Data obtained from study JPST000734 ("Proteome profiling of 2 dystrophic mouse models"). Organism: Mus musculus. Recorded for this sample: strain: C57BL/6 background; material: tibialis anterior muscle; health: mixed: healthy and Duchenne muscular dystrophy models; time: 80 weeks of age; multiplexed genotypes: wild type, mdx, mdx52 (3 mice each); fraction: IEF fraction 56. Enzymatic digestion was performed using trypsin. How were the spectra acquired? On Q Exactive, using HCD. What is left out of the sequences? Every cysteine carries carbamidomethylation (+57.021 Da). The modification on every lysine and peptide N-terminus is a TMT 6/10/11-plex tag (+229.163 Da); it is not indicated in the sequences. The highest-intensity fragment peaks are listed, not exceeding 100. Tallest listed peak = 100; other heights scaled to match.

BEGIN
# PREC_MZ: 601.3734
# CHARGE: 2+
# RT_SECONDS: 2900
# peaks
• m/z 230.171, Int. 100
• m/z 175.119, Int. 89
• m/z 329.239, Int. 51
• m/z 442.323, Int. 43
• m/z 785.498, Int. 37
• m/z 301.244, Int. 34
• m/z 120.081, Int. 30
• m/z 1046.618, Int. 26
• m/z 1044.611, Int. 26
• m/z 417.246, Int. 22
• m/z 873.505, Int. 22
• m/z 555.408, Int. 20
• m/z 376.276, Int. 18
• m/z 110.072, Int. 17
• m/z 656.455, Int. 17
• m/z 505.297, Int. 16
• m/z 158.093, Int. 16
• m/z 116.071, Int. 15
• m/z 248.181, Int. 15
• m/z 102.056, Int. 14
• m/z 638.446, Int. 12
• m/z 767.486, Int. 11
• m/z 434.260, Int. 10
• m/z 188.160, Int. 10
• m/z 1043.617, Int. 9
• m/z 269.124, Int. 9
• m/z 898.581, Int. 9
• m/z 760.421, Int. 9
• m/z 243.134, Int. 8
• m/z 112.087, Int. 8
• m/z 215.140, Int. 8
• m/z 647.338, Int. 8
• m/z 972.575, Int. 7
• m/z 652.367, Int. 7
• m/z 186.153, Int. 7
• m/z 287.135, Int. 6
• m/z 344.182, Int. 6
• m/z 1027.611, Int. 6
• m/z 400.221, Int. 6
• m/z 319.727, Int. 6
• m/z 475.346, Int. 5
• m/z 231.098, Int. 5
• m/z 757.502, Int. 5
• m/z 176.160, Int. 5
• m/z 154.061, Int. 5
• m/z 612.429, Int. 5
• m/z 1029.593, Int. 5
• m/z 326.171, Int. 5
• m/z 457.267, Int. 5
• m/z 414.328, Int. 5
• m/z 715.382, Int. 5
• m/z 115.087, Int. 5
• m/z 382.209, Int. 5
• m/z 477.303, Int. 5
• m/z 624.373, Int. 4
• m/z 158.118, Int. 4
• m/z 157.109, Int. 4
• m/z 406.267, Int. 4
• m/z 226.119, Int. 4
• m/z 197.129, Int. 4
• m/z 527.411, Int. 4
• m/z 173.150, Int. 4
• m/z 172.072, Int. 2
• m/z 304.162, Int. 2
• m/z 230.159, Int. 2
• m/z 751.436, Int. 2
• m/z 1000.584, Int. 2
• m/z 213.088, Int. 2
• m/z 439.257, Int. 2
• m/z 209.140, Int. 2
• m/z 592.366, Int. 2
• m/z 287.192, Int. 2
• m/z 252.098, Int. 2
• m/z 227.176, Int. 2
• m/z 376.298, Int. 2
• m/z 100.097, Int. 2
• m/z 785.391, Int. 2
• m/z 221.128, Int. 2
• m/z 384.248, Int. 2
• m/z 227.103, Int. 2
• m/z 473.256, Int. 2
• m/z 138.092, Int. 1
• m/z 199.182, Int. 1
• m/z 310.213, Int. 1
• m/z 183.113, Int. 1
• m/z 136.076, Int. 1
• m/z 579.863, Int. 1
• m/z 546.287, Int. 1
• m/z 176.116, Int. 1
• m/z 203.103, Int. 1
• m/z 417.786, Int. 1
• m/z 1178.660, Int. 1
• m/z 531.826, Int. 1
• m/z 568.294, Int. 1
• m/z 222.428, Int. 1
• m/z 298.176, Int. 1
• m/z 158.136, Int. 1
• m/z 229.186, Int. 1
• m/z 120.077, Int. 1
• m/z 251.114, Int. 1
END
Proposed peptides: {"VILTELER": "99%"}
Elemental formula: C51[13C]4H97N12[15N]O16 | Precursor error: +3.5 ppm | Cleavages seen: 7 of 7 | Protein: Bifunctional apoptosis regulator (Bfar, Q8R079) | Protein positions: 238-245
Explained peaks: immonium E = 102.06 | immonium R-NH3 = 112.09 | y(1)-H2O = 157.11 | y(1)-NH3 = 158.09 | y(1) = 175.12 | LT-H2O internal = 197.13 | IL-CO internal = 199.18 | TE-CO internal = 203.10 | TE-H2O internal = 213.09 | LT internal = 215.14 | IL internal = 227.18 | cleaved tag = 230.17 | TE internal = 231.10 | EL internal = 243.13 | y(2)-NH3 = 287.14 | a(1) = 301.24 | y(2) = 304.16 | LTE-H2O internal = 326.17 | b(1) = 329.24 | LTE internal = 344.18 | y(3)-NH3 = 400.22 | a(2) = 414.33 | y(3) = 417.25 | b(2) = 442.32 | ILTE internal = 457.27 | a(3) = 527.41 | y(4) = 546.29 | b(3) = 555.41 | parent-H2O^2 = 592.37 | b(4)-H2O = 638.45 | y(5) = 647.34 | b(4) = 656.46 | a(5) = 757.50 | y(6) = 760.42 | b(5)-H2O = 767.49 | b(5) = 785.50 | y(7) = 873.51 | b(6) = 898.58